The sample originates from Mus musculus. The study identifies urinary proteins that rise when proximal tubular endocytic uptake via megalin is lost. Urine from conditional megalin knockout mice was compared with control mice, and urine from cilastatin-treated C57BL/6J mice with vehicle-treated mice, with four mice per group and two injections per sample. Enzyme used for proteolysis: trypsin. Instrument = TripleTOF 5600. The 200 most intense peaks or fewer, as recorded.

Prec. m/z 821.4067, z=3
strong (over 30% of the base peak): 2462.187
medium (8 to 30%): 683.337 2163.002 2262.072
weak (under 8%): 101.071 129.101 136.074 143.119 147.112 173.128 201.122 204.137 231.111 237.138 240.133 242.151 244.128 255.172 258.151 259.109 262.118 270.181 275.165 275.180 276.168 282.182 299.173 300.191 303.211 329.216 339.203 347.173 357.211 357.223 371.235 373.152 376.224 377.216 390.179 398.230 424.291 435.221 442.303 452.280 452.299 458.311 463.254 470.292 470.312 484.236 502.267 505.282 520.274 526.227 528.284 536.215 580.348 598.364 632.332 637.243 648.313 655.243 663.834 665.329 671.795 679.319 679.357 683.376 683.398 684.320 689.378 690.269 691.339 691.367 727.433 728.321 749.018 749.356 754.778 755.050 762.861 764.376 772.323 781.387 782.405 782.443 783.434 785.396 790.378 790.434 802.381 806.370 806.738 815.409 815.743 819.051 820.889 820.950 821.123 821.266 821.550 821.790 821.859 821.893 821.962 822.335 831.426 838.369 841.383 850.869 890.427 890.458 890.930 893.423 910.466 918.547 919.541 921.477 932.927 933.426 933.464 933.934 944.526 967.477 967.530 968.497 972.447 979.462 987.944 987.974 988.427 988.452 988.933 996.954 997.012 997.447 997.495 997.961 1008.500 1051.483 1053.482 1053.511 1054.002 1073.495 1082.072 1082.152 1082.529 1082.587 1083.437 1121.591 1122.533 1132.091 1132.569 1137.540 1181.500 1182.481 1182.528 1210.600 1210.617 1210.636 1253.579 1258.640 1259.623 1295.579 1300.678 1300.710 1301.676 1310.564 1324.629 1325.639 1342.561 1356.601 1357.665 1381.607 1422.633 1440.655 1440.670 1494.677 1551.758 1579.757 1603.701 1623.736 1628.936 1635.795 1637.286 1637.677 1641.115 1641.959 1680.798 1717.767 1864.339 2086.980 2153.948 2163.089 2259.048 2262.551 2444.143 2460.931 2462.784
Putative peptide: SIVGIQFNYDDKDGQVYGSTAGK
Reliability: 99%
Modified residues: none
Calculated monoisotopic mass: 2461.1761 Da
Matched intensity: 70%
Bonds covered: 20 of 22
From protein: Demilune cell and parotid protein 3 (Dcpp3, L7N259)
Species: Mus musculus
Labelled peaks: 101.071 Q immonium, 136.074 Y immonium, 147.112 y1, 173.128 a2, 201.122 b2, 204.137 y2, 242.151 internal IQ, 244.128 internal DK, 262.118 internal FN, 270.181 internal IVG, 282.182 b3-H2O, 299.173 internal GIQ, 300.191 b3, 339.203 b4-H2O, 357.211 b4, 376.224 y4, 390.179 internal QFN, 442.303 a5, 452.280 b5-H2O, 463.254 y5, 470.292 b5, 502.267 y6-H2O, 520.274 y6, 580.348 b6-H2O, 598.364 b6, 665.329 y7-H2O, 683.337 y7, 782.405 y8, 802.381 y15 2+, 815.409 precursor-H2O 3+, 815.743 precursor-H2O 3+ isotope, 850.869 y16-NH3 2+, 890.427 b16 2+, 890.930 b16 2+ isotope, 893.423 y9-NH3, 910.466 y9, 932.927 y17 2+, 933.426 y17 2+ isotope, 933.934 y17 2+ 2nd isotope, 967.477 y10, 987.944 y18-H2O 2+, 988.427 y18-NH3 2+, 988.933 y18-NH3 2+ isotope, 996.954 y18 2+, 997.447 y18 2+ isotope, 1053.482 y19 2+, 1073.495 y20-NH3 2+, 1082.529 y11, 1122.533 y21-H2O 2+, 1137.540 b10, 1210.600 y12, 1325.639 y13, 1422.633 y14-H2O, 1440.655 y14, 1603.701 y15, 1680.798 b15, 1717.767 y16, 2086.980 b19, 2163.002 y20, 2259.048 b21, 2262.072 y21, 2462.187 precursor